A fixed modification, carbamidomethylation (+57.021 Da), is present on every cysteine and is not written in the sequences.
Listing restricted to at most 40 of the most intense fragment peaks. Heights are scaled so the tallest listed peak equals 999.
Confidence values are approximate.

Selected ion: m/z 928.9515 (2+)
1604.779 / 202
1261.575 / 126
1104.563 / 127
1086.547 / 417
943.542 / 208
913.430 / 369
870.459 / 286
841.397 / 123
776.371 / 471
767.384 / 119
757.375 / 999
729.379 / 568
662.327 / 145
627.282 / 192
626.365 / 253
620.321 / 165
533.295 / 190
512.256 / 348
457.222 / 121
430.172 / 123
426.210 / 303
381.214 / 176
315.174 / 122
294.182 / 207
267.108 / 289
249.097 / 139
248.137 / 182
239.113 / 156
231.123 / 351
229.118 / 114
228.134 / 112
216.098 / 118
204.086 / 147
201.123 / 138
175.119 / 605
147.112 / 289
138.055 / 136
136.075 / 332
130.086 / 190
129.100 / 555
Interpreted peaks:
mz,ion
130.086,y1-NH3+
136.075,imm(Y)
147.112,y1+
294.182,y2+
381.214,y3+
512.256,y4+
627.282,y5+
Peptide call: LKHEYFNANLDMSFK
Posterior probability: 90%
Alternative assignments: -
Explained intensity: 17%
Bonds covered: 5 of 14
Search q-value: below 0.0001
Protein match: Voltage-dependent anion-selective channel,putative (G4M1U8)
Residues: 115-129
Species: Schistosoma mansoni
Neutral mass: 1855.888 Da
Stretches of unproven order: L1-L10

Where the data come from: Species: Schistosoma mansoni. Conditions of this sample: material: male posterior third (back end); time: adult, 45 days after mouse infection; sex: male. Digest: trypsin.